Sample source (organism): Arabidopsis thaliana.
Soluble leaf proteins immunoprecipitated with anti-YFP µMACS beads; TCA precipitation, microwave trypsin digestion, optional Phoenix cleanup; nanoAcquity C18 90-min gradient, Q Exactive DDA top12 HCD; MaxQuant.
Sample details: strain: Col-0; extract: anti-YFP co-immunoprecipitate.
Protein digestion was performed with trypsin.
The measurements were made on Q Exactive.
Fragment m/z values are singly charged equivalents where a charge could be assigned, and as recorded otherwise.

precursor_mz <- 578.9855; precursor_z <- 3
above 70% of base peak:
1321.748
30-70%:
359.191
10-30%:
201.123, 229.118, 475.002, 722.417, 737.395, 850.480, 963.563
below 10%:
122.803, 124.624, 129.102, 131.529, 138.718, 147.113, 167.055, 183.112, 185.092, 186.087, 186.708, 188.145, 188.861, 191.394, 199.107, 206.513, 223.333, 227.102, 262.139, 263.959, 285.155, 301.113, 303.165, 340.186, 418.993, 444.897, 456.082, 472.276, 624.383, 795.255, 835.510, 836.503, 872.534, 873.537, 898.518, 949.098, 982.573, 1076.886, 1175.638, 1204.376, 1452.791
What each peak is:
y11 1321.748
y3 359.191
b2 229.118
a2 201.123
y6 722.417
internal PELFIH 737.395
y4 472.276
internal PE 227.102
y8 982.573
y1-H2O 129.102
y1 147.113
internal PEL 340.186
y2 262.139
internal DGQ 301.113
internal PE-CO 199.107
internal GQ 186.087
Rank 1: LDGQPELFIHIIPDK
Assignment confidence: confident
Molecular formula: C81H127N19O23
Calculated monoisotopic mass: 1733.9352 Da
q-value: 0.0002
Neutral mass: 1733.935 Da
Residues the ladder does not order: L1-D2, G3-Q4, P5-L7, F8-I9, H10-I11